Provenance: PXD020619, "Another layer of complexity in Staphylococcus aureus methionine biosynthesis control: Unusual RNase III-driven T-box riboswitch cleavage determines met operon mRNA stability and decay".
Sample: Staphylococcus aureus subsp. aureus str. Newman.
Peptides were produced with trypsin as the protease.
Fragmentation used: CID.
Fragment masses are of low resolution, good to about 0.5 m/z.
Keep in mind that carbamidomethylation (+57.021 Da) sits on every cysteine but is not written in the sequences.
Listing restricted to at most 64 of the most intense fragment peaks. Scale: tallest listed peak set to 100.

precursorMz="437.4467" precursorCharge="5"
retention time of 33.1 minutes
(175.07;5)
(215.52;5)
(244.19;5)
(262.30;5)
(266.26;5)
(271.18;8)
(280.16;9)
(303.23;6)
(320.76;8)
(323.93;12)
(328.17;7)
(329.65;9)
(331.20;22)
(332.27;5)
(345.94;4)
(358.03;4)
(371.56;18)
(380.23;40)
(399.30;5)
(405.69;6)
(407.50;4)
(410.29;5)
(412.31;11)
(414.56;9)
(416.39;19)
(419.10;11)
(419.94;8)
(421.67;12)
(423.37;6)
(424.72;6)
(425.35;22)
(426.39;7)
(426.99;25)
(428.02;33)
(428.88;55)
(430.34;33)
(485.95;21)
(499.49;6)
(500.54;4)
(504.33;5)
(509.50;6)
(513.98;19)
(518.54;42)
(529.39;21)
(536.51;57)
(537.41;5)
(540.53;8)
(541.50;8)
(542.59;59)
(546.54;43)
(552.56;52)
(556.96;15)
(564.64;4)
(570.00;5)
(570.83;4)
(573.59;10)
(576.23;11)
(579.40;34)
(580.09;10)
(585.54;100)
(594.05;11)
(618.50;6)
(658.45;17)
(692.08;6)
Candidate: IKDTTNKPVDTSRPTVVSPK
Probability: 99%
Mods: none | Theoretical neutral mass: 2182.1957 Da | Mass error: +0.6 ppm | Intensity explained: 32% | Backbone bonds with an ion: 10 of 19 | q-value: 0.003 | Source protein: Pyruvate oxidase (poxB, A0A0H3KIX5) | Residues: 170-189 | Organism: Staphylococcus aureus | Measured neutral mass: 2182.197 Da | Order not fixed by the main ion series: I1-T4, N6-K7, P8-V9, S12-T15, P19-K20
Fragment ions:
244.19 → y2 +PK
331.20 → y3 +S
430.34 → y4 +V
529.39 → y5 +V
485.95 → y9^2
536.51 → y10^2 +T
594.05 → y11^2 +D
692.08 → y13^2 +PV
542.59 → y15^3 +NK
576.23 → y16^3 +T
280.16 → b5^2
556.96 → b10^2
552.56 → b15^3
412.31 → y4-18